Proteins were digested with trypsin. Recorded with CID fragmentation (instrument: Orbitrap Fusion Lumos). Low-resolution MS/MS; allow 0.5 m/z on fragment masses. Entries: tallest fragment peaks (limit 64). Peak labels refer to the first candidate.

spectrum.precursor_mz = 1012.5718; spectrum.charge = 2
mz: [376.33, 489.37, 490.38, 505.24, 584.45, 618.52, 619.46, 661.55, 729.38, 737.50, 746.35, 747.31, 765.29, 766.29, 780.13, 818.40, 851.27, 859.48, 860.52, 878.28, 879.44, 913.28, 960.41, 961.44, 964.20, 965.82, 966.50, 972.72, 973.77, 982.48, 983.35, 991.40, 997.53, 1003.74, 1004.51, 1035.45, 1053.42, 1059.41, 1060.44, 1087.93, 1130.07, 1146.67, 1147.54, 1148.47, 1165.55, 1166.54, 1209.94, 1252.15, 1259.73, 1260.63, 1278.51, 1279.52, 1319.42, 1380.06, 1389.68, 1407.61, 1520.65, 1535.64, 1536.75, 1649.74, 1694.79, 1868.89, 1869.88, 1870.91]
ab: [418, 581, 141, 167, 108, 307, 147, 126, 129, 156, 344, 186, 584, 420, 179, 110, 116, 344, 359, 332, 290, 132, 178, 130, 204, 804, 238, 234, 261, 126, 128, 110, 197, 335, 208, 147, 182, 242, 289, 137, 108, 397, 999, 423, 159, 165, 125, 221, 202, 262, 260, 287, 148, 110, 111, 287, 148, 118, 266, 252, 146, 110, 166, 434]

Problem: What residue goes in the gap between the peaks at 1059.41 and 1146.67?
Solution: It works out to 87.26, which fits serine (S) (residue mass 87.03).

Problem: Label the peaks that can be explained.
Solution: {"376.33": "y1 +K[+229.1629]", "489.37": "y2 +L", "618.52": "y3 +E", "746.35": "y4 +Q", "859.48": "y5 +L", "972.72": "y6 +I", "1059.41": "y7 +S", "1146.67": "y8 +S", "1259.73": "y9 +I", "505.24": "b3 +[+229.1629]-TSS", "765.29": "b5 +ME", "878.28": "b6 +I", "1165.55": "b9 +SSI", "1278.51": "b10 +L", "1535.64": "b12 +QE", "729.38": "y4-NH3", "860.52": "b6-H2O", "1147.54": "b9-H2O", "1260.63": "b10-H2O", "1389.68": "b11-NH3", "1003.74": "p-H2O++", "490.38": "y2 13C", "619.46": "y3 13C", "1148.47": "b9-H2O 13C"}

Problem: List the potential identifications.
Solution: [+229.1629]-TSSMEISSILQELK[+229.1629], very strong, 99%

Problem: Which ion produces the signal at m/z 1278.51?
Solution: m/z 1278.51 is assigned as b10, that is, the first 10 residues (TSSMEISSIL), charge 1+.

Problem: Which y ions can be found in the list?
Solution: y1, y2, y3, y4, y5, y6, y7, y8 and y9.

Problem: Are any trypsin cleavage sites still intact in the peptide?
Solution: No, none.